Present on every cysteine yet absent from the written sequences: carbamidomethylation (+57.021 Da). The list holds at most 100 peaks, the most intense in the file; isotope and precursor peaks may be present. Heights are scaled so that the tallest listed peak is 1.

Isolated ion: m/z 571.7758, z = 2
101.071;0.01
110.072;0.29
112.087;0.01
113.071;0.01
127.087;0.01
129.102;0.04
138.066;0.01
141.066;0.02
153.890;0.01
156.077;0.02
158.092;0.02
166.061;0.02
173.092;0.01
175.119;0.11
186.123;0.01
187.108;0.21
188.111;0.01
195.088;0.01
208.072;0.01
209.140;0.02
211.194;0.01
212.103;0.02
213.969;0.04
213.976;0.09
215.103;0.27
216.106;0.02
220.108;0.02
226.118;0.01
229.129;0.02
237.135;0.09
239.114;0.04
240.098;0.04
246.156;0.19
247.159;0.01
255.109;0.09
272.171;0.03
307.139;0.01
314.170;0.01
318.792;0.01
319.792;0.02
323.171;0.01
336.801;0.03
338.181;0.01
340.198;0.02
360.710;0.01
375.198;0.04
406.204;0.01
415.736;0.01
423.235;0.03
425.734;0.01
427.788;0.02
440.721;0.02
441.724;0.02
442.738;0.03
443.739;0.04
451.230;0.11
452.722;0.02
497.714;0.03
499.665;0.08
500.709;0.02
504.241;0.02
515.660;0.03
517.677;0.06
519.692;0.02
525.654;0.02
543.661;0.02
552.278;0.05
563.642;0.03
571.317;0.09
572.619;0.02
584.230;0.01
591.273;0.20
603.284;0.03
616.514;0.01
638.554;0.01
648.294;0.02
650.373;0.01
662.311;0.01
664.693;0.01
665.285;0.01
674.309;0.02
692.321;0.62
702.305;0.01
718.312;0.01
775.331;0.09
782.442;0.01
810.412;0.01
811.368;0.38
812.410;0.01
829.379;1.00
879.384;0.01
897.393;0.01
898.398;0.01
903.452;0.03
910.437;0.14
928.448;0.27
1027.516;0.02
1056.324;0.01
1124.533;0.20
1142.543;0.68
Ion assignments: 175.119 -> y1 +R, 246.156 -> y2 +A, 375.198 -> y3 +E, 504.241 -> y4 +E, 591.273 -> y5 +S, 692.321 -> y6 +T, 829.379 -> y7 +H, 928.448 -> y8 +V, 1027.516 -> y9 +V, 215.103 -> b2 +DV, 314.170 -> b3 +V, 451.230 -> b4 +H, 552.278 -> b5 +T, 897.393 -> b8 +SEE, 158.092 -> y1-NH3, 229.129 -> y2-NH3, 674.309 -> y6-H2O, 811.368 -> y7-H2O, 910.437 -> y8-H2O, 879.384 -> b8-H2O, 187.108 -> a2, 423.235 -> a4, 1142.543 -> precursor, 209.140 -> internal VH-CO, 237.135 -> internal VH, 239.114 -> internal HT, 338.181 -> internal VHT, 110.072 -> immonium H, 112.087 -> immonium R-NH3, 188.111 -> a2 13C, 216.106 -> b2 13C, 247.159 -> y2 13C
Ranking:
1) DVVHTSEEAR | 99%
PTMs: none; Formula: C46H75N15O19; Precursor error: +0.6 ppm; Cleavages seen: 9 of 9; Source protein: Exportin-T (XPOT, O43592); Location: 157-166; Measured neutral mass: 1141.537 Da

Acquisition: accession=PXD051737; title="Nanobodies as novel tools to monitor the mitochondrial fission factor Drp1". Organism of origin: Homo sapiens. Recorded for this sample: strain: HEK293; material: cell lysate pull-down (bound fraction); extract: nanotrap immunoprecipitation. The peptides come from proteins digested with trypsin. The experiment used Q Exactive HF as its mass spectrometer. Processing: isotope clusters collapsed and converted to charge 1; other peaks left as measured.